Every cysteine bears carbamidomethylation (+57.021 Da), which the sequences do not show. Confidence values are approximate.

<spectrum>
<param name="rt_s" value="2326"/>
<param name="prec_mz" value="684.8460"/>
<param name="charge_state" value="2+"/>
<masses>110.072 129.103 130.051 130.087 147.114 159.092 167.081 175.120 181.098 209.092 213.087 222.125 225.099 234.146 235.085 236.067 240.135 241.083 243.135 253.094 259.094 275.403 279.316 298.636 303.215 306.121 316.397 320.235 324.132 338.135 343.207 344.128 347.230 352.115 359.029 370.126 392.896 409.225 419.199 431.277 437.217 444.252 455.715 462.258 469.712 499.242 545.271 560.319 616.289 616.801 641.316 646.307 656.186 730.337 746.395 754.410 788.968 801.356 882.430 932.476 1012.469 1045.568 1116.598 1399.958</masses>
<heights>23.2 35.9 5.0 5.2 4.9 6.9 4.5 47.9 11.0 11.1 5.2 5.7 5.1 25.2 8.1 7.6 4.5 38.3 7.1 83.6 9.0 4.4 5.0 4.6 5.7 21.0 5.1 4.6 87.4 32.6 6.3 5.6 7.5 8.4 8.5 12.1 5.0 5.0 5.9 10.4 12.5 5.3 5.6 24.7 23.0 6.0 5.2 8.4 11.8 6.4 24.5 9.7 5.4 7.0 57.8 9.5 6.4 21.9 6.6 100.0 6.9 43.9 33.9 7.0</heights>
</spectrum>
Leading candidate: DHAIWWEQKR, 99%
Matched intensity: 55%
Bond coverage: 8 of 9
Protein match: Fermitin family homolog 3 (FERMT3, Q86UX7)
Residues: 61-70
Taxon: Homo sapiens
Measured neutral mass: 1367.677 Da
Stretches of unproven order: D1-H2
Marked peaks: [(175.120, "y1"), (303.215, "y2"), (431.277, "y3"), (560.319, "y4"), (746.395, "y5"), (932.476, "y6"), (1045.568, "y7"), (1116.598, "y8"), (253.094, "b2"), (324.132, "b3"), (437.217, "b4"), (469.712, "b7++"), (235.085, "b2-H2O"), (306.121, "b3-H2O"), (225.099, "a2"), (110.072, "immonium H"), (159.092, "immonium W")]

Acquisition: Taxonomy: Homo sapiens. The experiment used HCD for fragmentation.